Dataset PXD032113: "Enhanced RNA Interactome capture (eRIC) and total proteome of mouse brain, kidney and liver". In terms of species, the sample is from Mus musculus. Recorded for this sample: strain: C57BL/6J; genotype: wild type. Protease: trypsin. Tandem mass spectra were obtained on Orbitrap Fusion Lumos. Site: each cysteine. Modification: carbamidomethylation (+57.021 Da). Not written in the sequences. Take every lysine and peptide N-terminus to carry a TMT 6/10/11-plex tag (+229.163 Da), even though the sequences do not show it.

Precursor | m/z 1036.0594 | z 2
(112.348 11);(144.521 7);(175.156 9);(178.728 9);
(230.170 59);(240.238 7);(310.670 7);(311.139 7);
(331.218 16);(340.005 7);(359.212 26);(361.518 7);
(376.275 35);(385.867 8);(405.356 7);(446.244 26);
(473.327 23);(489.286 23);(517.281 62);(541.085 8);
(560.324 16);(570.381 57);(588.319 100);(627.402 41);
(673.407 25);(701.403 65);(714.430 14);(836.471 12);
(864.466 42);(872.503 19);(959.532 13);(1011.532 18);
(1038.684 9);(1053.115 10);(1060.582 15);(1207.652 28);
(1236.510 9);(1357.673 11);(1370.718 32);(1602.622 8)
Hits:
1) ESAAIYFTSGTSGPPK | very strong
Modifications: only the fixed ones
Precursor error: +0.2 ppm
Cleavages seen: 14 of 15
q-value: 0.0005
Precursor neutral mass: 2070.104 Da
Residues the ladder does not order: G10-T11
Peak labels:
(112.348 11) [unassigned];(144.521 7) [unassigned];(175.156 9) [unassigned];(178.728 9) [unassigned];
(230.170 59) [tag ion];(240.238 7) [unassigned];(310.670 7) [unassigned];(311.139 7) [int. YF];
(331.218 16) [a1];(340.005 7) [unassigned];(359.212 26) [b1];(361.518 7) [unassigned];
(376.275 35) [y1];(385.867 8) [unassigned];(405.356 7) [unassigned];(446.244 26) [b2];
(473.327 23) [y2];(489.286 23) [a3];(517.281 62) [b3];(541.085 8) [unassigned];
(560.324 16) [a4];(570.381 57) [y3];(588.319 100) [b4];(627.402 41) [y4];
(673.407 25) [a5];(701.403 65) [b5];(714.430 14) [y5];(836.471 12) [a6];
(864.466 42) [b6];(872.503 19) [y7];(959.532 13) [y8];(1011.532 18) [b7];
(1038.684 9) [unassigned];(1053.115 10) [unassigned];(1060.582 15) [y9];(1207.652 28) [y10];
(1236.510 9) [unassigned];(1357.673 11) [b11];(1370.718 32) [y11];(1602.622 8) [unassigned]